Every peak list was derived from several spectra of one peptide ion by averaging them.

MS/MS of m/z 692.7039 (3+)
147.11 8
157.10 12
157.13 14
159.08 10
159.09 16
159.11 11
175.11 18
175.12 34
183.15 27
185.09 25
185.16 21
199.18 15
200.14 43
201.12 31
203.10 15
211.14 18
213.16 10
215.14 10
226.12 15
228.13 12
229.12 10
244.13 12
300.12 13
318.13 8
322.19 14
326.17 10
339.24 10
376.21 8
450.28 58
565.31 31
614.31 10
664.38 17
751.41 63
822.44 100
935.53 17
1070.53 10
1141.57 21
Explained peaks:
822.44: y7
751.41: y6
450.28: y3
200.14: internal KA
175.12: y1
565.31: y4
201.12: internal LD-28
183.15: internal PL-28
185.09: b2-18
1141.57: b11
175.11: a2
211.14: internal PL
664.38: y5
935.53: y8
203.10: b2
322.19: y2
300.12: b3-18
244.13: internal DK
326.17: internal DPL
1070.53: b10
159.08: internal AS
339.24: internal PLK
229.12: internal LD
376.21: y6^2+
318.13: b3
Proposed peptides:
* TTDPLKALDDAIASVDKFR [high, 99%]
Calculated monoisotopic mass: 2075.0899 Da
Intensity explained: 80%
Bonds covered: 11 of 18
Protein match: Flagellin (fliC, P04949)

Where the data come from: Derived from Escherichia coli. Spectra were acquired by HCD fragmentation.